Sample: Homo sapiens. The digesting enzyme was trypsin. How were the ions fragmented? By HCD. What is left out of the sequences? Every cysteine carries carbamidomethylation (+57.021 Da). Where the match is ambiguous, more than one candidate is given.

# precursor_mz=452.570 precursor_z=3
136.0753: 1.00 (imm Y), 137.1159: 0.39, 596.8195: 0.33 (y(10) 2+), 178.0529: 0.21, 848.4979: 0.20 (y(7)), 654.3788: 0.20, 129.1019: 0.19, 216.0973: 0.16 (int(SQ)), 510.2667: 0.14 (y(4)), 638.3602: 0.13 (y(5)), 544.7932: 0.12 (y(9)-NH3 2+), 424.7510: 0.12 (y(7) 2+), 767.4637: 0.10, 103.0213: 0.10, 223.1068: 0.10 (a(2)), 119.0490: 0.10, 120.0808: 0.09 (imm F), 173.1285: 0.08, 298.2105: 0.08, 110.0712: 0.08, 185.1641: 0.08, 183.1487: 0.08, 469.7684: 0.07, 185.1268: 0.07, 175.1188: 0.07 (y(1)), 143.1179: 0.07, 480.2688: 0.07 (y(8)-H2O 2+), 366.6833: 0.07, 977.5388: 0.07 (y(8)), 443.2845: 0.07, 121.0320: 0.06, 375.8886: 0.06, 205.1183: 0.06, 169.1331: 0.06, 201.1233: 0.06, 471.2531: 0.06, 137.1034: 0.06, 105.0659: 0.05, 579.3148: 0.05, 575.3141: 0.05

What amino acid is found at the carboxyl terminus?
The residue is arginine (R).

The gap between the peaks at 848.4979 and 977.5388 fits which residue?
Here the gap is 129.0409, a match for glutamate (E) with its residue mass of 129.0426.

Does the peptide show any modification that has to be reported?
Nope.

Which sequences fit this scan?
1. YSQEPIKTFSR (near certain, 99%)

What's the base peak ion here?
The peak at m/z 136.0753 belongs to imm Y, i.e. the immonium ion of tyrosine.